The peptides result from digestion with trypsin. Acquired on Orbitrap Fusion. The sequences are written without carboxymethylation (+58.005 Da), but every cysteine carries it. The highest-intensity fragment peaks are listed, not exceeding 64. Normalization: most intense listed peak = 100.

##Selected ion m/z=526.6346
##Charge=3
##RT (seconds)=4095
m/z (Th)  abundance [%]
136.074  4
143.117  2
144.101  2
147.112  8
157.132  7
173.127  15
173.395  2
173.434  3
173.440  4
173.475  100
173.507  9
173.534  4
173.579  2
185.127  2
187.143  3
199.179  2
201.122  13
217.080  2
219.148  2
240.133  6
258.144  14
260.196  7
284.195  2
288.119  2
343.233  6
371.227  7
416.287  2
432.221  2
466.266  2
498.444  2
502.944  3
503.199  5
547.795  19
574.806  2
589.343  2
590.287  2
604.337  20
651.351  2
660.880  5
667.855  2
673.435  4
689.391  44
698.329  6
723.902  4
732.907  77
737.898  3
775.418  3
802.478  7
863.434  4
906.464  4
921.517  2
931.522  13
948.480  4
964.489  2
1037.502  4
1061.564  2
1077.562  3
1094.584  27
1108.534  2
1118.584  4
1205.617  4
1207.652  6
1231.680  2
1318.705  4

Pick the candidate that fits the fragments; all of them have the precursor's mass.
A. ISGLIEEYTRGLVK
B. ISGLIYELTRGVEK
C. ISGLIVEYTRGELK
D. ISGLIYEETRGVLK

(D)
In terms of matched b and y ions, the counts are 13 for A, 14 for B, 13 for C and 17 for D.

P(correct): 99%
Assignments: 136.074 imm Y; 147.112 y1; 173.127 a2; 201.122 b2; 240.133 b3-H2O; 258.144 b3; 260.196 y2; 284.195 internal GLI; 343.233 a4; 371.227 b4; 416.287 y4; 466.266 y8^2+; 547.795 y9^2+; 604.337 y10^2+; 660.880 y11^2+; 673.435 y6; 689.391 y12^2+; 723.902 y13-H2O^2+; 732.907 y13^2+; 802.478 y7; 931.522 y8; 1077.562 y9-NH3; 1094.584 y9; 1318.705 b12